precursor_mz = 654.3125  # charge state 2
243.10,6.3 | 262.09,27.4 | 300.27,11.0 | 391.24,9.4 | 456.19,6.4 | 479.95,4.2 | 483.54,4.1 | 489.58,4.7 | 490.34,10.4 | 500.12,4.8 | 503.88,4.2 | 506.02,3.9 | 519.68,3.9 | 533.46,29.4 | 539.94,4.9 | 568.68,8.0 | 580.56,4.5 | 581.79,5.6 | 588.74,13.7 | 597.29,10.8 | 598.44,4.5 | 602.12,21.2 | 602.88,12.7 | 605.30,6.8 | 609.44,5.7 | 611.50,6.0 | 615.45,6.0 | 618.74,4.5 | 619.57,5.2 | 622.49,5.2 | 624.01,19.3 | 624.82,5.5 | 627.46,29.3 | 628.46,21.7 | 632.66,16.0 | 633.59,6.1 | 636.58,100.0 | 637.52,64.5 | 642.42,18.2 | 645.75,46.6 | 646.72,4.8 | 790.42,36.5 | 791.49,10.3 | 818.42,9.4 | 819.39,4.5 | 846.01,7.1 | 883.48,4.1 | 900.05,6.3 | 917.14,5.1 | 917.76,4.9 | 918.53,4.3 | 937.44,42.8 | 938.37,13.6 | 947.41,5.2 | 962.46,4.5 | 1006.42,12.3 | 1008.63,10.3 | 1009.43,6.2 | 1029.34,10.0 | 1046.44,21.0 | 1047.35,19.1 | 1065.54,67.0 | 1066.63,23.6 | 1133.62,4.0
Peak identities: y2 +SR 262.09, y3 +E 391.24, y4 +V 490.34, y5 +H 627.46, y6 +Y 790.42, y7 +F 937.44, y8 +A 1008.63, y9 +G 1065.54, y9++ 533.46, y10++ +Q 597.29, b2 +NQ 243.10, b3 +G 300.27, b7 818.42, b9 +VE 1046.44, b10 +S 1133.62, y5-H2O 609.44, b5-H2O 500.12, b9-NH3 1029.34, parent-H2O++ 645.75, y6 isotope 791.49, b7 isotope 819.39, y7 isotope 938.37, y8 isotope 1009.43, y9 isotope 1066.63
Peptide: NQGAFYHVESR
Probability: 99%
Mods: none | Matched intensity: 49% | Protein match: oxoglutarate dehydrogenase (succinyl-transferring) (Tb11.01.1740, Q383T1) | Taxon: Trypanosoma brucei | Stretches of unproven order: none

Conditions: Biological source: Trypanosoma brucei. Experimental condition: material: cell lysate; treatment: affinity pull-down with TbUMSBP2 bait; extract: high-salt eluate, SDS-PAGE gel band, tryptic digest. Proteins were subjected to digestion with trypsin. The instrument in this experiment was LTQ Orbitrap; ions were fragmented by CID. The fragment scans are low resolution (about ±0.5 m/z).